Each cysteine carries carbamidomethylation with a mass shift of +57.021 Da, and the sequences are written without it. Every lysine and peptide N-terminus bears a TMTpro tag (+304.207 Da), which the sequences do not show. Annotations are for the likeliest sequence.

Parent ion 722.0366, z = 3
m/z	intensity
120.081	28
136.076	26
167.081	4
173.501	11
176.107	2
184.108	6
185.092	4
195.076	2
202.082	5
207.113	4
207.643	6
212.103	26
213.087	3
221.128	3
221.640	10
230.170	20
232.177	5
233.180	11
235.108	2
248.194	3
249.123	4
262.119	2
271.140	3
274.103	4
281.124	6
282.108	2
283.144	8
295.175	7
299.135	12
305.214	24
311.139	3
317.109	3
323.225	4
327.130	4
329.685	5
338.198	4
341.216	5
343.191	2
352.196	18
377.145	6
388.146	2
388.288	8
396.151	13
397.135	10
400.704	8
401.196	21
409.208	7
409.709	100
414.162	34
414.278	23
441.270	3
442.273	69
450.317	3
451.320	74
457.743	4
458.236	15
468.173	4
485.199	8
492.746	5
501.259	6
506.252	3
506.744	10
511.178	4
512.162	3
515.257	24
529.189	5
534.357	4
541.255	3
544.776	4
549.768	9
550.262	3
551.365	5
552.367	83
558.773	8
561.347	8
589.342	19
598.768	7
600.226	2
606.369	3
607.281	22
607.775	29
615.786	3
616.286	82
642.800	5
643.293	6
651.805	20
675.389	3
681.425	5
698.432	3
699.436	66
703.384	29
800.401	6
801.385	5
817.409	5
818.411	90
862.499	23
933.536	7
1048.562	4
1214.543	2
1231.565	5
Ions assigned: y1 +K 451.320, y2 +T 552.367, y3 +F 699.436, y4 +Y 862.499, y5 +A 933.536, y6 +D 1048.562, b1 +H 442.273, b1++ 221.640, b2 +F 589.342, b2++ 295.175, b3 +N 703.384, b3++ 352.196, b4 +D 818.411, b4++ 409.709, b5++ +P 458.236, b6++ +N 515.257, b7++ +S 558.773, b8 +D 1231.565, b8++ 616.286, b9++ +A 651.805, y2-H2O 534.357, y3-H2O 681.425, y3-H2O++ 341.216, b3-H2O++ 343.191, b4-H2O 800.401, b4-NH3 801.385, b4-H2O++ 400.704, b4-NH3++ 401.196, b6-H2O++ 506.252, b6-NH3++ 506.744, b7-H2O++ 549.768, b7-NH3++ 550.262, b8-NH3 1214.543, b8-H2O++ 607.281, b8-NH3++ 607.775, b9-H2O++ 642.800, b9-NH3++ 643.293, a1 414.278, a2 561.347, a3 675.389, PN-CO internal 184.108, DP-CO internal 185.092, NS internal 202.082, AY-CO internal 207.113, PN internal 212.103, DP internal 213.087, FT-CO internal 221.128, AY internal 235.108, FT internal 249.123, FN internal 262.119, SDA internal 274.103, PNS-H2O internal 281.124, YF-CO internal 283.144, PNS internal 299.135, YF internal 311.139, NSD internal 317.109, NDP internal 327.130, FND internal 377.145, NSDA internal 388.146, DPNS internal 414.162, PNSDA internal 485.199, imm(F) 120.081, imm(Y) 136.076, cleaved tag 305.214
Putative peptide: HFNDPNSDAYFTK
How sure: 99%
Modified residues: only the fixed ones | Monoisotopic mass: 2163.0882 Da | Precursor mass error: -0.1 ppm | Bonds covered: 12 of 12 | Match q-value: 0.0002 | Taxon: Rattus norvegicus | Precursor neutral mass: 2163.088 Da | Order taken from the database: none

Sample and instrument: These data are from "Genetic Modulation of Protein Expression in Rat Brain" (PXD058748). In terms of species, the sample is from Rattus norvegicus. Digested with trypsin. Data were collected with HCD fragmentation on Orbitrap Fusion.